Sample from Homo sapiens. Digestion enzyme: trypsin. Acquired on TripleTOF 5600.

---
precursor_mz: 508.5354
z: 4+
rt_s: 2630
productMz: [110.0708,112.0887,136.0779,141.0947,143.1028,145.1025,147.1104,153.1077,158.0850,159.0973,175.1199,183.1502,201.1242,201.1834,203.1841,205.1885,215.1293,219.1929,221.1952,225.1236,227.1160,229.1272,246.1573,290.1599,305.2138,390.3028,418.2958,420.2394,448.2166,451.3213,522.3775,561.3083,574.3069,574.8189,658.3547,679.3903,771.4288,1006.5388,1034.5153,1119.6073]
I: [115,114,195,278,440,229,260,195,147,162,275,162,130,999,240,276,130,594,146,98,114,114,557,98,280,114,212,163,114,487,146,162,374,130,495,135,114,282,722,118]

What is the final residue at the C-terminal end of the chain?
It is arginine (R).

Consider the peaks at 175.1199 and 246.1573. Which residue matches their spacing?
Observed difference: 71.0374. Matching residue: alanine (A). Residue mass: 71.0371.

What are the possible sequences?
(+304.21)-RDDGTGQLLLPLSDAR, probability 0.99

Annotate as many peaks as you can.
112.0887 → Imm-R-NH3
175.1199 → y1+
246.1573 → y2+
305.2138 → whole tag
448.2166 → y4+
574.3069 → b8++
658.3547 → y6+
1034.5153 → b7+

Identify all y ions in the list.
y1, y2, y4 and y6.

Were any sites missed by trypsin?
1: after R1.

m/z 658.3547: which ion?
m/z: 658.3547 | Ion: y6+ | Description: the last 6 residues (PLSDAR), charge 1+

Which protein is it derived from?
Plectin (PLEC, Q15149), residues 4003 to 4018.